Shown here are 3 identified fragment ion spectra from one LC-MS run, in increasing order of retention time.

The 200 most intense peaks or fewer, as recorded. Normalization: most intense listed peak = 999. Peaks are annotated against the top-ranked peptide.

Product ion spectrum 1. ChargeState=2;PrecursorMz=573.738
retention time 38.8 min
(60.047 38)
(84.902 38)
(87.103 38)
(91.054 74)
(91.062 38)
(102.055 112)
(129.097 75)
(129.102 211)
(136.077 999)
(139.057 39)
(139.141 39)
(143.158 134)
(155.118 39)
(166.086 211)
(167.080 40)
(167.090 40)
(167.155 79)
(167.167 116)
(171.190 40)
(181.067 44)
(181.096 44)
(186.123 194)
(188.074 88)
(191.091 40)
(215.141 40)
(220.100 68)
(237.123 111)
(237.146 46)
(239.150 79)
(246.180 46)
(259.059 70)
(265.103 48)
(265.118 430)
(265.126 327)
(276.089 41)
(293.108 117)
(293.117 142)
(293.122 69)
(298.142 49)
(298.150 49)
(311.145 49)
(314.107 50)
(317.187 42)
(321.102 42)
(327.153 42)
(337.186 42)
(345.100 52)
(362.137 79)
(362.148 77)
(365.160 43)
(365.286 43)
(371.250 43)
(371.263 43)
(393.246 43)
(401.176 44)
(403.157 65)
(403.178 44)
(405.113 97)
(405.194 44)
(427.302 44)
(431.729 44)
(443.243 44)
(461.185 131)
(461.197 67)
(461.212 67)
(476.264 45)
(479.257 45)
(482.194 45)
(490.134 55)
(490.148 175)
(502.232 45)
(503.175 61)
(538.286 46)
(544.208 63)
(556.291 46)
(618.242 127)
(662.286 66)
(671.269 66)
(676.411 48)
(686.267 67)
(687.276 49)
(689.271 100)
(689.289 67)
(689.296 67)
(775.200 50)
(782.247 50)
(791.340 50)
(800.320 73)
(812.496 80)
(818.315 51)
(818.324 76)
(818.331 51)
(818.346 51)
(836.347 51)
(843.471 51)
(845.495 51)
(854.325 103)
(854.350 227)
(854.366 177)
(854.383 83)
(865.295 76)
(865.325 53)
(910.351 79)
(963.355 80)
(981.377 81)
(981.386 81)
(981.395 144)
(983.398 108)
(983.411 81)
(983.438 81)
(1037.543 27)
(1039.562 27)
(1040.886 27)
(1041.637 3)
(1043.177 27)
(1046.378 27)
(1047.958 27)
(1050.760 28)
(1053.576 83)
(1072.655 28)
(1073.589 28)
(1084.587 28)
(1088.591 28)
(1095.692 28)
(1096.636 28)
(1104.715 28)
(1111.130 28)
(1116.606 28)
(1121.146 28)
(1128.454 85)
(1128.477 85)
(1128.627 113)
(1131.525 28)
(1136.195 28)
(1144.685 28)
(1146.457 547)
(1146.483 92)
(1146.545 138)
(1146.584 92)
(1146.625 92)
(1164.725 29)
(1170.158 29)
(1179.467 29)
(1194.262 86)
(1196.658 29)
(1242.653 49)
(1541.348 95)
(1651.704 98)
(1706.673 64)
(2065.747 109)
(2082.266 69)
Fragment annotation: 102.055 imm. E, 136.077 imm. Y, 166.086 y1, 167.090 y1 isotope, 237.123 y2, 265.118 a2, 293.117 b2, 482.194 b9-H2O++, 782.247 b7, 836.347 y8-H2O, 854.350 y8, 910.351 b8, 963.355 b9-H2O, 981.377 b9, 983.398 y9, 1146.457 precursor
Rank 1: YECPECGKAF
Confidence: very high
Other possibilities: none found

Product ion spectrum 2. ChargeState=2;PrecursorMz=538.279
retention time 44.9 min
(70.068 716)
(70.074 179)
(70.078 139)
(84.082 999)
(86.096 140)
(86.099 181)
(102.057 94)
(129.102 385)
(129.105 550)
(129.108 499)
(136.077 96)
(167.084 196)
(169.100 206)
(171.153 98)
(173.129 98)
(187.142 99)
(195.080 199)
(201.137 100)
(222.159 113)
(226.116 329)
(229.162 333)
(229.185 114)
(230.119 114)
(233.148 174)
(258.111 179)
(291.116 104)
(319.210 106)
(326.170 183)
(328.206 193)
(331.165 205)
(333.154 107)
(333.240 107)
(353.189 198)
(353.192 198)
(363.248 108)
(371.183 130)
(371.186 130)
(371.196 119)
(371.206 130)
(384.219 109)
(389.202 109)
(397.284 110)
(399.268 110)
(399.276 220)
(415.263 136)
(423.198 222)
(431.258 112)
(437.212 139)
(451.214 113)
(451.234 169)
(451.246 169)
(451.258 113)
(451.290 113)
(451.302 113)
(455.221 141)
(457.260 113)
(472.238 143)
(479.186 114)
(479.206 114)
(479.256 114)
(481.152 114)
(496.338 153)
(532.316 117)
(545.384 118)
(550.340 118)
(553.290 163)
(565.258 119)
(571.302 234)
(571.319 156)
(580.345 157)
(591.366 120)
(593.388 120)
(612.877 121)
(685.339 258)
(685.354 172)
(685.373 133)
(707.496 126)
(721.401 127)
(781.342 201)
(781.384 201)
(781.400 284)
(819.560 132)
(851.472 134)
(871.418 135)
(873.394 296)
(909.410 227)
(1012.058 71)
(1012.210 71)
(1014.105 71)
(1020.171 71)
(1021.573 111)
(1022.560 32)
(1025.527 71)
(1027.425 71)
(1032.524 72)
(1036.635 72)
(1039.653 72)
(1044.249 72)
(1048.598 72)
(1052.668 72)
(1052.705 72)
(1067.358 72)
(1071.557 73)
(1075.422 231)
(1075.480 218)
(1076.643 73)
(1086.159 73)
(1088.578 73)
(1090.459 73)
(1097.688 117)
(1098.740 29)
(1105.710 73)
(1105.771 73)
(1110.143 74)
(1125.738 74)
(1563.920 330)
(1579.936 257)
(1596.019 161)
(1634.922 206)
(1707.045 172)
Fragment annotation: 70.068 imm. P, 86.096 imm. L/I, 258.111 b2, 353.189 b3-H2O, 371.196 b3, 455.221 b4-NH3, 472.238 b4, 553.290 b5-H2O, 571.302 b5, 685.354 b6
Rank 1: QEITVNPQF
Confidence: high
Other possibilities: none found

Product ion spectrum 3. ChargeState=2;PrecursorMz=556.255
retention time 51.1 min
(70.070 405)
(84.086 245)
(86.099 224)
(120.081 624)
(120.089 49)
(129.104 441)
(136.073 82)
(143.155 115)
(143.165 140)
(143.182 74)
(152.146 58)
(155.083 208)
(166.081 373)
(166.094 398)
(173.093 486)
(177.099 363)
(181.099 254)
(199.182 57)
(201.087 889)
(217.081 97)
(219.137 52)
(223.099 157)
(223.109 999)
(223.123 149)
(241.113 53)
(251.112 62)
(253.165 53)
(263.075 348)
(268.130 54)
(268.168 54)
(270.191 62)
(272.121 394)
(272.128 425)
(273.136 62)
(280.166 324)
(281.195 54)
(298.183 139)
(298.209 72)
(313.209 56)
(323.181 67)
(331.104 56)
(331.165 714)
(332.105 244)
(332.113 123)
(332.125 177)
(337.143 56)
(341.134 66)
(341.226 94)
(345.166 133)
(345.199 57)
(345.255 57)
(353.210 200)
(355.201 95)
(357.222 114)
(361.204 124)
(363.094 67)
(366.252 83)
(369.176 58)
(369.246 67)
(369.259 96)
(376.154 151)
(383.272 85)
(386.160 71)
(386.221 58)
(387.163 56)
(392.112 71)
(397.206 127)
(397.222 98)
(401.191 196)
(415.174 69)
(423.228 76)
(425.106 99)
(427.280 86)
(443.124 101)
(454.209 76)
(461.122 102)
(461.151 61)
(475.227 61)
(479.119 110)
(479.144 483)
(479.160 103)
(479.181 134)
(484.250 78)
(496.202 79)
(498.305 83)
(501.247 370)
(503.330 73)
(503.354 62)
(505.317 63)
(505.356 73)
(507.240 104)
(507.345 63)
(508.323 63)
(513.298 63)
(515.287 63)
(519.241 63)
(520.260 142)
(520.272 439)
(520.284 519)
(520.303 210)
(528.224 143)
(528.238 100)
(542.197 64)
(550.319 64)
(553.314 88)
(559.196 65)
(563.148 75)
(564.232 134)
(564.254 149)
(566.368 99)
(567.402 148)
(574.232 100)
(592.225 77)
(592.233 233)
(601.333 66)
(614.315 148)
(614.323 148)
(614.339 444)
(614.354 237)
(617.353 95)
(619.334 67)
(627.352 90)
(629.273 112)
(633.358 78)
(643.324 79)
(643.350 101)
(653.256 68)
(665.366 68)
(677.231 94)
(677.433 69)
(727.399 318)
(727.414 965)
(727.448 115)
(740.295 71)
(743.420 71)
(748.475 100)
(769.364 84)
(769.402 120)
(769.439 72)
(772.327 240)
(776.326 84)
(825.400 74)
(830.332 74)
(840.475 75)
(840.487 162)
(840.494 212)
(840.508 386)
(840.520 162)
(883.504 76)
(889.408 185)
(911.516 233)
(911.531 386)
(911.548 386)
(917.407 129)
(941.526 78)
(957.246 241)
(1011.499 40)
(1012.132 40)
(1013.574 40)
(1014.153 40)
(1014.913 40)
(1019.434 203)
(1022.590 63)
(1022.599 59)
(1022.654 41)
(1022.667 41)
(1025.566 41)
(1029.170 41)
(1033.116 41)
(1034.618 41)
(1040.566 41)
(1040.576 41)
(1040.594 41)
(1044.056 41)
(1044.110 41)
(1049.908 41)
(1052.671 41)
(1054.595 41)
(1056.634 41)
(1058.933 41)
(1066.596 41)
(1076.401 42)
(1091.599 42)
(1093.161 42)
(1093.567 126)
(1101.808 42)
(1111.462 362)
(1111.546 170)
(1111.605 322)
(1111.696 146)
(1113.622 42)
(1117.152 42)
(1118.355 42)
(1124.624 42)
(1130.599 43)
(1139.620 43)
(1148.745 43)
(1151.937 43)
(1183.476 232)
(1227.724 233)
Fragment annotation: 86.099 imm. L/I, 120.081 imm. F, 217.081 b2, 223.109 y2, 332.105 b3, 423.228 y4, 479.144 b4, 520.272 y5, 564.232 a5, 592.233 b5, 633.358 y6, 772.327 b7-H2O, 825.400 b8-CH4SO, 889.408 b8
Rank 1: SEDM(+15.99)IPTVGF
Confidence: very high
Other possibilities: none found

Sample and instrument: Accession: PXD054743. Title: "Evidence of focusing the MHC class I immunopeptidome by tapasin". Derived from Homo sapiens. Non-denaturing cell lysis, MHC class I immunoaffinity purification with pan-HLA class I antibody W6/32, acid elution of peptides, fractionation into 9 peptide pools per line; DDA on a SCIEX TripleTOF 5600+. Experimental condition: strain: LCL 721.220; material: B-lymphoblast cell line; genotype: HLA-B*44:02 with tapasin; extract: MHC class I immunoaffinity purified peptides, acid eluted; fraction: 5. Prep note: protease digestion skipped. Spectrometer: TripleTOF 5600.